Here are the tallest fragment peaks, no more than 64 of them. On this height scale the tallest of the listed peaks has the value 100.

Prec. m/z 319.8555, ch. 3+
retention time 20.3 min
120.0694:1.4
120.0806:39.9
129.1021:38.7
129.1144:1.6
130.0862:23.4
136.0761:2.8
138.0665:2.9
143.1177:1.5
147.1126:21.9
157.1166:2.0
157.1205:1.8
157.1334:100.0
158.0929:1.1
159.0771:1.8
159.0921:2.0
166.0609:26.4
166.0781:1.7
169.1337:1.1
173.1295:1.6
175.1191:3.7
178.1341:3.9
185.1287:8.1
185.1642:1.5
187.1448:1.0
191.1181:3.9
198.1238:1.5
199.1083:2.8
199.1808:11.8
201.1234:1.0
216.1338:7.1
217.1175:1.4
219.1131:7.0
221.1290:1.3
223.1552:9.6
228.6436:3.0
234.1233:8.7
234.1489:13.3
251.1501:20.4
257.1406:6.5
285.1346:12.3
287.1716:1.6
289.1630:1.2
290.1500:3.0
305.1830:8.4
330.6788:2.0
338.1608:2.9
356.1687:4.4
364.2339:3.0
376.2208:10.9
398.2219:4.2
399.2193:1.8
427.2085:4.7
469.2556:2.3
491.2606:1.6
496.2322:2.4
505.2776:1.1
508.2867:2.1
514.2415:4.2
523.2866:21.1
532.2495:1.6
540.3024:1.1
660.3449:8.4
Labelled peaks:
m/z 147.11: y1 +K
m/z 234.15: y2 +S
m/z 305.18: y3 +A
m/z 376.22: y4 +A
m/z 523.29: y5 +F
m/z 660.34: y6 +H
m/z 330.68: y6^2
m/z 185.13: b2 +AI
m/z 129.10: y1-H2O
m/z 130.09: y1-NH3
m/z 216.13: y2-H2O
m/z 217.12: y2-NH3
m/z 287.17: y3-H2O
m/z 505.28: y5-H2O
m/z 157.13: a2
m/z 159.08: int. AS
m/z 191.12: int. FA-CO
m/z 219.11: int. FA
m/z 223.16: int. IH-CO
m/z 251.15: int. IH
m/z 257.14: int. HF-CO
m/z 285.13: int. HF
m/z 290.15: int. FAA
m/z 364.23: int. IIH
m/z 398.22: int. IHF
m/z 427.21: int. HFAA
m/z 469.26: int. IHFA
m/z 120.08: Imm-F
Matches:
  AIIHFAASK (almost certain, 99%)
Modified residues: none; Molecular formula: C45H72N12O11; Calculated monoisotopic mass: 956.5444 Da; Precursor mass error: +0.3 ppm; Backbone bonds with an ion: 7 of 8; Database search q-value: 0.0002; Precursor neutral mass: 956.545 Da

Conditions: enzyme=trypsin. The measurements used Q Exactive HF as the mass spectrometer and HCD for fragmentation.